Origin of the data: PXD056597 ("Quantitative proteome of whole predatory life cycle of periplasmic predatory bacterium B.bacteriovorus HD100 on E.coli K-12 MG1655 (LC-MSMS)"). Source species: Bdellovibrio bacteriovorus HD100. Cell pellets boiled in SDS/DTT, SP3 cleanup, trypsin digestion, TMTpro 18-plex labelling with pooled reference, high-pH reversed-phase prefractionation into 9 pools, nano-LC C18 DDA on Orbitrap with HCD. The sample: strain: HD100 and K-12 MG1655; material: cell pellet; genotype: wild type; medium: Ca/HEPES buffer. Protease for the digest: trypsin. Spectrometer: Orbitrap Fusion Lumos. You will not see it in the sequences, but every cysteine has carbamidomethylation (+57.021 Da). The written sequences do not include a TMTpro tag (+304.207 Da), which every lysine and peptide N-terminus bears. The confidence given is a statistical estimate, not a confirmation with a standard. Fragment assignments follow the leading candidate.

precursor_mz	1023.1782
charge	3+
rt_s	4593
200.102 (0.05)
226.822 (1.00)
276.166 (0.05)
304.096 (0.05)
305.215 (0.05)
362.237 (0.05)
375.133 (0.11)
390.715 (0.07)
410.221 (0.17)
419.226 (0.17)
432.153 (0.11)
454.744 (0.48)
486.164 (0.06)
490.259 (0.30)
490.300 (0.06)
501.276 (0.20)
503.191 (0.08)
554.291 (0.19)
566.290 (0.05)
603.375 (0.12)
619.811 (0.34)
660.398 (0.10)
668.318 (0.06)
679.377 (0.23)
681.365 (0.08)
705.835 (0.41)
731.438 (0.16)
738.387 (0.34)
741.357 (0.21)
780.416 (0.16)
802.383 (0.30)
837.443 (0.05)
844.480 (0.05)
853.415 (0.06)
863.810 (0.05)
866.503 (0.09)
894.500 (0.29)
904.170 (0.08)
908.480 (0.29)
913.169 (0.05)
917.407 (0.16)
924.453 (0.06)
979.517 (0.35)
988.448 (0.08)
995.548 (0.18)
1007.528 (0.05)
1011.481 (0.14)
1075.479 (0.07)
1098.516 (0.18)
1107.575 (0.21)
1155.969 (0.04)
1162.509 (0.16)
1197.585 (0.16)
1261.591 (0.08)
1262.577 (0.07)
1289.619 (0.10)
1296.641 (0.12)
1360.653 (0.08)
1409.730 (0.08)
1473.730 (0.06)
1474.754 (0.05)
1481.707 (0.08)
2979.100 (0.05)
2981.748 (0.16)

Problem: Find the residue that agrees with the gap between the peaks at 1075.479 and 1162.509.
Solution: Observed 87.030, residue mass 87.032, matched to serine (S).

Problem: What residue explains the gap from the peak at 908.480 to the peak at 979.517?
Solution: Difference 71.037, in line with alanine (A) (residue mass 71.037).

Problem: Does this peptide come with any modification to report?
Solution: Yes, it has oxidation on M2 and oxidation on M23.

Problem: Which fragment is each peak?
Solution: {"y2": 276.166, "y4": 501.276, "y7": 802.383, "y8": 917.407, "y9": 988.448, "y10": 1075.479, "y11": 1162.509, "y12": 1261.591, "y13": 1360.653, "y14": 1473.730, "b2": 566.290, "b3": 679.377, "b4": 780.416, "b5": 837.443, "b6": 908.480, "b7": 979.517, "b8": 1107.575, "b12": 1481.707, "y6-64": 681.365, "y7-64": 738.387, "y8-64": 853.415, "y9-64": 924.453, "y10-64": 1011.481, "y11-64": 1098.516, "y12-64": 1197.585, "y13-64": 1296.641, "y14-64": 1409.730, "b6-64": 844.480, "int. GAA": 200.102, "int. MDG": 304.096, "int. QMD": 375.133, "int. QMDG": 432.153, "tag ion": 305.215}

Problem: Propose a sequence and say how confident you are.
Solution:
#1 NM(ox)ITGAAQMDGAILVVSSADGPM(ox)PQTR (high, 99%)

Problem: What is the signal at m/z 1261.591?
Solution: It is y12 at m/z 1261.591: the last 12 residues (VSSADGPMPQTR), charge 1+.

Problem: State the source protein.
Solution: Elongation factor Tu (tuf, Q6MJ00), residues 91 to 117.